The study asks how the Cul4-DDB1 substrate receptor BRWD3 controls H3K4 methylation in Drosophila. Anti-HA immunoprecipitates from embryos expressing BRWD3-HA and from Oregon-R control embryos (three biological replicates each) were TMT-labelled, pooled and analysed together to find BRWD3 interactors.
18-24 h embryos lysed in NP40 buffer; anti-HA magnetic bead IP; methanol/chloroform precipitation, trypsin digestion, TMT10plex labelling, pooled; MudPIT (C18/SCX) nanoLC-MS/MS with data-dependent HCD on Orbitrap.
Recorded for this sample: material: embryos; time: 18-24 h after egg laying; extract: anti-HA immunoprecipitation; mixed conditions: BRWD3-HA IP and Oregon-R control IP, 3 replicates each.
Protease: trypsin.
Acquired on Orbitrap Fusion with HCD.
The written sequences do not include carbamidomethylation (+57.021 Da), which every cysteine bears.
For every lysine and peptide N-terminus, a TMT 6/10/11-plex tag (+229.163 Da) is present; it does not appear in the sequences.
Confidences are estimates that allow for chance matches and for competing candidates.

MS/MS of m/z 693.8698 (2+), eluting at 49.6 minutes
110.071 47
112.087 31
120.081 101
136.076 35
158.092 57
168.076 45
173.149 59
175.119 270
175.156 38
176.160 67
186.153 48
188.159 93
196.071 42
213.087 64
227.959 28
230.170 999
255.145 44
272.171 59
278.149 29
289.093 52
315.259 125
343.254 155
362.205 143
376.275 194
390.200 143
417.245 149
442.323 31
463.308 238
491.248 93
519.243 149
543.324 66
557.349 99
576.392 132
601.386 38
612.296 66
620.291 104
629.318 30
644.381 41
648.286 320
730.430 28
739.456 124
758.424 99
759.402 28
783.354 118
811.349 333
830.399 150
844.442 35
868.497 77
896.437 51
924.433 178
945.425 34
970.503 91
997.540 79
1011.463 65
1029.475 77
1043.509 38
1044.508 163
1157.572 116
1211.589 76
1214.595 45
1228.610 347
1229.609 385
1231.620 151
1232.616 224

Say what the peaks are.
y1 +K 376.275
y2 +S 463.308
y3 +L 576.392
y4 +Y 739.456
y5 +E 868.497
y6 +E 997.540
b1 +C 390.200
b2 +E 519.243
b3 +E 648.286
b4 +Y 811.349
b5 +L 924.433
b6 +S 1011.463
a1 362.205
a2 491.248
a3 620.291
a4 783.354
a5 896.437
Imm-Y 136.076
cleaved tag 230.170

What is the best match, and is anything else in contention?
CEEYLSK
Confidence in the match: 0.99

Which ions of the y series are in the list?
y1, y2, y3, y4, y5 and y6.